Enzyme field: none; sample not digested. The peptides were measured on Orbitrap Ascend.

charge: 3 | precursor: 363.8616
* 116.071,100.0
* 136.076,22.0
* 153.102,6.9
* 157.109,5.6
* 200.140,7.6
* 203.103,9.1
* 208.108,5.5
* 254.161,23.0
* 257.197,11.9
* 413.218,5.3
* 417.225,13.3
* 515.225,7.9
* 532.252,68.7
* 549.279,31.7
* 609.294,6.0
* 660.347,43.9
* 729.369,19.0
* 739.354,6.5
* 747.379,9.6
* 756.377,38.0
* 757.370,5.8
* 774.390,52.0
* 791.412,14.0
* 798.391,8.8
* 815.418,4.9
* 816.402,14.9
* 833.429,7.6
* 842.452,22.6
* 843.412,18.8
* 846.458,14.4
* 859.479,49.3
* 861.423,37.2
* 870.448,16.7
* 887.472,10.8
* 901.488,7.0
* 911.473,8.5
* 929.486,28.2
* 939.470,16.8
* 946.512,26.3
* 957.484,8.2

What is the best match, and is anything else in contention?
RPYDKNISP
Assignment confidence: confident, 99%

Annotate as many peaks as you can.
mz,ion
116.071,y1+
532.252,b4+
774.390,b6+
859.479,a7+
660.347,b5+
756.377,b6-H2O+
254.161,b2+
136.076,imm. Y
870.448,b7-NH3+
417.225,b3+
887.472,b7+
203.103,y2+
957.484,b8-NH3+
515.225,b4-NH3+
757.370,b6-NH3+

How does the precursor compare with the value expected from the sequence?
That is an error of +1.4 ppm, since the calculated m/z is 363.8611.

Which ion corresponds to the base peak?
For m/z 116.071, the assignment is y1+: the last residue (P), charge 1+.

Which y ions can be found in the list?
y1 and y2.